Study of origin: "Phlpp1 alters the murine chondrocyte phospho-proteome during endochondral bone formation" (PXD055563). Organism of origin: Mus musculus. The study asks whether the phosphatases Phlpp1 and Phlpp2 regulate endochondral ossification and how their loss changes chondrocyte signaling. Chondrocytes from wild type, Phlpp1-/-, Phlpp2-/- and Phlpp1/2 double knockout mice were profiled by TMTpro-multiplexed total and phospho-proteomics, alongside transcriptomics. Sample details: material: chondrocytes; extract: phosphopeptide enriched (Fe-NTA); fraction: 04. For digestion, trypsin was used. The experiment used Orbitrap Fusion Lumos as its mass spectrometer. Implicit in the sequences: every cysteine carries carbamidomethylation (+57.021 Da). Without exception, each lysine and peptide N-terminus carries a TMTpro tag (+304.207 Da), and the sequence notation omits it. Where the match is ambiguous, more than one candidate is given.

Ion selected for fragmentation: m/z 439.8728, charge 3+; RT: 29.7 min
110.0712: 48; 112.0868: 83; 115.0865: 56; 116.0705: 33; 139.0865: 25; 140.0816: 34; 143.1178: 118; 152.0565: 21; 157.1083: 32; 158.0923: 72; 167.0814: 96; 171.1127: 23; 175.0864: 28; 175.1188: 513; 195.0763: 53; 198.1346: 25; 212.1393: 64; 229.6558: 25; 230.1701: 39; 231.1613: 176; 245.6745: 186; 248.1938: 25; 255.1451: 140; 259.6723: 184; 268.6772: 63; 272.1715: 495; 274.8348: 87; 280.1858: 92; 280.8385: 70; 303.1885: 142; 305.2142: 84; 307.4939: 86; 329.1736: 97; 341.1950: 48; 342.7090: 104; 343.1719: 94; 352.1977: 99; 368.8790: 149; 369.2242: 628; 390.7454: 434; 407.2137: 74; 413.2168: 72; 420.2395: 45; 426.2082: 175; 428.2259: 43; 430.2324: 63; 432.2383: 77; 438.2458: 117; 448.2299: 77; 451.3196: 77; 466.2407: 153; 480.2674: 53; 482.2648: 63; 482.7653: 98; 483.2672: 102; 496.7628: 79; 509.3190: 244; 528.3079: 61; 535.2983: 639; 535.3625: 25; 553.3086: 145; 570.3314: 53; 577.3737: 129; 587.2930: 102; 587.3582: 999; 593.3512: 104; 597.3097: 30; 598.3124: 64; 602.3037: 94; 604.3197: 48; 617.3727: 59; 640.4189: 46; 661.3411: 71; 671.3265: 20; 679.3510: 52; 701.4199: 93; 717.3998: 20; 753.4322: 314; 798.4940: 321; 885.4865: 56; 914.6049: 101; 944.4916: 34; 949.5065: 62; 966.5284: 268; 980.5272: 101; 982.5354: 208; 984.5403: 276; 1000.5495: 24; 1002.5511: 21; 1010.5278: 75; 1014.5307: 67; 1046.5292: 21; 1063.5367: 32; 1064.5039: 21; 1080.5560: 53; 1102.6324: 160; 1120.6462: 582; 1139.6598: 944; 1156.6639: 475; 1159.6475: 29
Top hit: RGS(ph)PS(ph)PPR
Reliability: high
Other possibilities: none found
Formula: C43[13C]7H87N15[15N]2O20P2; Backbone bonds with an ion: 6 of 7; Neutral mass: 1316.597 Da; Order not shown by the fragments: P4-S5
Labelled peaks: 112.0868 [immonium R-NH3] | 157.1083 [y1-H2O] | 158.0923 [y1-NH3] | 175.1188 [y1] | 231.1613 [b1++] | 255.1451 [y2-NH3] | 259.6723 [b2++] | 272.1715 [y2] | 305.2142 [tag ion] | 342.7090 [b4-H3PO4++] | 343.1719 [b3++] | 352.1977 [y3-NH3] | 369.2242 [y3] | 407.2137 [parent-H3PO4+++] | 426.2082 [b5-H3PO4++] | 438.2458 [y4-H3PO4] | 535.2983 [y5-H3PO4] | 587.3582 [b3-H3PO4]